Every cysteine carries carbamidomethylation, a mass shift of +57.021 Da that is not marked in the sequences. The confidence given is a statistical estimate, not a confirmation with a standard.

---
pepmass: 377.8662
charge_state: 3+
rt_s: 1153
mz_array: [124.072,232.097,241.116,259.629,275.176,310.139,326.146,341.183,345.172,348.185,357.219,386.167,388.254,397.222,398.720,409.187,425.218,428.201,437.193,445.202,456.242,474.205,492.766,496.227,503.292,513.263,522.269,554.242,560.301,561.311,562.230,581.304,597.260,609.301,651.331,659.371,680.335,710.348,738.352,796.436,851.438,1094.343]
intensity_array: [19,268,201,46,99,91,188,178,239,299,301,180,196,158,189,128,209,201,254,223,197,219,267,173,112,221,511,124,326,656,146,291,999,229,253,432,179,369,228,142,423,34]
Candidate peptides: {"FTSHVGDLAGK": "99%"}
Modifications: none
Calculated mass: 1130.5720 Da
Bond coverage: 7 of 10
Protein: Isoleucine--tRNA ligase (ileS, A0A1M5S454)
Taxon: Flavobacterium johnsoniae
Measured neutral mass: 1130.577 Da
Identified fragments: 275.176 y3 | 388.254 y4 | 398.720 y8++ | 492.766 y10++ | 503.292 y5 | 560.301 y6 | 659.371 y7 | 796.436 y8

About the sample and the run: The biological material was derived from Flavobacterium johnsoniae. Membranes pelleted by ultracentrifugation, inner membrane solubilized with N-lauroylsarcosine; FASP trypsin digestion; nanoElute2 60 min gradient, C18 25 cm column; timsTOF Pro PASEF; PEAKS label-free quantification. Protein digestion was performed with trypsin. Mass spectrometer used: timsTOF Pro.